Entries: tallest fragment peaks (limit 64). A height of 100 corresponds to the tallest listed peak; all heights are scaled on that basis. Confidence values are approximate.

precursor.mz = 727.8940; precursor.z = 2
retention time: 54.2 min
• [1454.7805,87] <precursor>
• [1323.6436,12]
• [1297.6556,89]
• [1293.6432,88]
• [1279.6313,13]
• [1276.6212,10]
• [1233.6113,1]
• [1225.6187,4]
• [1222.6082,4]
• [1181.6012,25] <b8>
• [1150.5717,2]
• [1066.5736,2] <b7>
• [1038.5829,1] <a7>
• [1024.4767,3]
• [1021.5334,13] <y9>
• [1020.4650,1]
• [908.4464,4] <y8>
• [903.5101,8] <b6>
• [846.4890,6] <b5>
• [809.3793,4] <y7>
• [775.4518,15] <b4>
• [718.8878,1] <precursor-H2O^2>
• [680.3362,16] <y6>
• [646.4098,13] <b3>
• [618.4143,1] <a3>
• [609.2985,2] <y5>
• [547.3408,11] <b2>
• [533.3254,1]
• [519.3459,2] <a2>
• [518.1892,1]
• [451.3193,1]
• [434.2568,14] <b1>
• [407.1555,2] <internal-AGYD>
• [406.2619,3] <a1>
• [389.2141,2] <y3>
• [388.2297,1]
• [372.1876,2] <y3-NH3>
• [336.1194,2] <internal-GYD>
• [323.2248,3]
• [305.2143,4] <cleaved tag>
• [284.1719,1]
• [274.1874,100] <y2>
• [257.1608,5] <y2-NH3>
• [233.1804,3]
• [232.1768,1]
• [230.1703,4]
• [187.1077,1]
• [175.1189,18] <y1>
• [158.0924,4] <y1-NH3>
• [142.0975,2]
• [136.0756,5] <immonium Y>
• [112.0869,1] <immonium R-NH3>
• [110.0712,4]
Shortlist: {"(tmtpro)-ELVEAGYDVR": "99%"}
Modified residues: a TMTpro tag on the N-terminus; Elemental formula: C58[13C]7H104N14[15N]2O21; Calculated monoisotopic mass: 1453.7737 Da; Precursor mass error: -0.2 ppm; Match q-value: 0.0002; Neutral mass: 1453.773 Da

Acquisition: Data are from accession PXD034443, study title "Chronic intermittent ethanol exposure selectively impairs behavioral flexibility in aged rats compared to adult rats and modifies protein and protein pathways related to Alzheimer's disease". Species sampled: Rattus norvegicus. Sample conditions: material: hippocampus; time: aged (70 weeks old at start); tmt mix: ethanol gavage and water gavage rats; fraction: 12. The proteins were cleaved with trypsin. The experiment used Q Exactive HF as its mass spectrometer.